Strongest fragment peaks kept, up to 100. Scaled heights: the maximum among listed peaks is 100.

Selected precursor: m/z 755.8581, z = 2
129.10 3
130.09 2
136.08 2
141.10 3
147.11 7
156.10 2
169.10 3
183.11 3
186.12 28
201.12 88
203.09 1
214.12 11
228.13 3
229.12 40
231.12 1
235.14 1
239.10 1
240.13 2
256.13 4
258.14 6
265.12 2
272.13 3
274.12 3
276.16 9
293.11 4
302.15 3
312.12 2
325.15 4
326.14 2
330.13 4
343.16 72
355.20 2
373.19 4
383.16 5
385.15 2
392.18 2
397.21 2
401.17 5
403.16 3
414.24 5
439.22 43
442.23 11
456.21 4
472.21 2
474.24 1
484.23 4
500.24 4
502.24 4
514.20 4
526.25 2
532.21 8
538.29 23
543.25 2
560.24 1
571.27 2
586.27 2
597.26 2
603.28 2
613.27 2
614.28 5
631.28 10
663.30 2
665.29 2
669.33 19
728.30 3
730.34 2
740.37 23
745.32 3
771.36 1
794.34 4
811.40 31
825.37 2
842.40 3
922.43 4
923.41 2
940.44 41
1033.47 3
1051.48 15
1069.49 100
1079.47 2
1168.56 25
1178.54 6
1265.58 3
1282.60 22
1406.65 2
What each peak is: 147.11 [y1 +K], 276.16 [y2 +E], 439.22 [y3 +Y], 538.29 [y4 +V], 669.33 [y5 +M], 740.37 [y6 +A], 811.40 [y7 +A], 940.44 [y8 +E], 1069.49 [y9 +E], 1168.56 [y10 +V], 1282.60 [y11 +N], 229.12 [b2 +DI], 343.16 [b3 +N], 442.23 [b4 +V], 571.27 [b5 +E], 771.36 [b7 +EA], 842.40 [b8 +A], 129.10 [y1-H2O], 130.09 [y1-NH3], 258.14 [y2-H2O], 922.43 [y8-H2O], 923.41 [y8-NH3], 1051.48 [y9-H2O], 526.25 [y9-H2O^2+], 1265.58 [y11-NH3], 325.15 [b3-H2O], 326.14 [b3-NH3], 825.37 [b8-NH3], 201.12 [a2], 414.24 [a4], 186.12 [internal NV-CO], 203.09 [internal AM], 214.12 [internal NV], 228.13 [internal IN], 231.12 [internal MV], 265.12 [internal YE-CO], 272.13 [internal EAA], 274.12 [internal AAM], 293.11 [internal YE], 302.15 [internal AMV], 312.12 [internal EEA-H2O], 330.13 [internal EEA], 373.19 [internal AAMV], 392.18 [internal VYE], 401.17 [internal EEAA], 472.21 [internal NVEE], 136.08 [Y immonium]
Plausible peptides:
  DINVEEAAMVYEK 99%
Modified residues: none
Chemical formula: C65H103N15O24S
Protein: Isochorismatase domain-containing protein 1-like isoform X1 (LOC113504084, A0A7E5WNS2)
Residues: 72-84
Organism: Trichoplusia ni
Measured neutral mass: 1509.702 Da

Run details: Species listed for the study: Spodoptera frugiperda and Trichoplusia ni. Sample details: strain: High Five; material: cells; extract: tryptic peptides, high pH reversed-phase prefractionated; method: MaxQuant Andromeda peak list, HCD FTMS. Proteolysis was carried out with trypsin. The software merged each recognised isotope cluster into one peak at charge 1.